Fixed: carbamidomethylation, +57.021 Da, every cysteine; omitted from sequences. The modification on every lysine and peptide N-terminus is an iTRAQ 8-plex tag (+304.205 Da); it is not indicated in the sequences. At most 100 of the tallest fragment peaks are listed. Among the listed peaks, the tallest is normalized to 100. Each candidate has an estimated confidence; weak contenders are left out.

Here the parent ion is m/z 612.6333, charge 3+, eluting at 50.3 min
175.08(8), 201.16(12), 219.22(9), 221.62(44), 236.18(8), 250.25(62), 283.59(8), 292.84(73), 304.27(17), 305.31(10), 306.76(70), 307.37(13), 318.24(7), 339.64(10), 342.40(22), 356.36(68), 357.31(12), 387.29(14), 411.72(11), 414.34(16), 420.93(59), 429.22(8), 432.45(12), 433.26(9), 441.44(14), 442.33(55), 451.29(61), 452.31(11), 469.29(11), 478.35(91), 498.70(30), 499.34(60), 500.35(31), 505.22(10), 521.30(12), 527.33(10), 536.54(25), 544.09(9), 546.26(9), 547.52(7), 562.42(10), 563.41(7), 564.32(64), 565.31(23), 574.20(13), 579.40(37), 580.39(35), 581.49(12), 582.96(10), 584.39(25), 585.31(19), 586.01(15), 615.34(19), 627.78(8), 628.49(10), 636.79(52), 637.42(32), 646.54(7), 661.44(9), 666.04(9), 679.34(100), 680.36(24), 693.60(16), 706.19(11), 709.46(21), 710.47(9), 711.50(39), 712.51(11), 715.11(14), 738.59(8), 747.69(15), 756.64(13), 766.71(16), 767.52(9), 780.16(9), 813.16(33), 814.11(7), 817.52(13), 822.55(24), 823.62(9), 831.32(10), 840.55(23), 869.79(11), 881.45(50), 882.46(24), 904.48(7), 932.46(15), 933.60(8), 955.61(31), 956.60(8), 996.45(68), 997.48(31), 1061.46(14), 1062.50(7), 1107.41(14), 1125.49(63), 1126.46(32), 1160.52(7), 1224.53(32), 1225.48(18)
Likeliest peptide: HGIVEDW[Oxidation]DLM[Oxidation]ER
Confidence in the match: good, 90%
Not ruled out: none close
Modified residues: oxidation on W7 and oxidation on M10
Theoretical neutral mass: 1834.8827 Da
Precursor mass error: -2.5 ppm
Neutral mass: 1834.878 Da
Stretches of unproven order: none
Peak assignments: y1 (175.08), b1++ (221.62), b2++ (250.25), y2 (304.27), b3++ (306.76), b4++ (356.36), a1 (414.34), b5++ (420.93), y6++ (441.44), b1 (442.33), y3 (451.29), y3 M+1 (452.31), b6-H2O++ (469.29), b6++ (478.35), y7++ (498.70), b2 (499.34), y4-H2O (546.26), y4 (564.32), y4 M+1 (565.31), b7++ (579.40), a3 (584.39), b8++ (636.79), y5 (679.34), y5 M+1 (680.36), b9++ (693.60), b4 (711.50), b4 M+1 (712.51), b5-H2O or b11-H2O++ (822.55), b5 (840.55), y6 (881.45), y6 M+1 (882.46), b6 (955.61), b6 M+1 (956.60), y7 (996.45), y7 M+1 (997.48), y8 (1125.49), y8 M+1 (1126.46), y9 (1224.53), y9 M+1 (1225.48)

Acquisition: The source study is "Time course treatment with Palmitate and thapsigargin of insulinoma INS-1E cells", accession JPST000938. The sample originates from Rattus rattus. Experimental condition: material: INS-1E insulinoma cells; strain: INS-1E. Protease: trypsin. Instrument = LTQ Orbitrap Velos; fragmentation = CID. The fragment scans are low resolution (about ±0.5 m/z).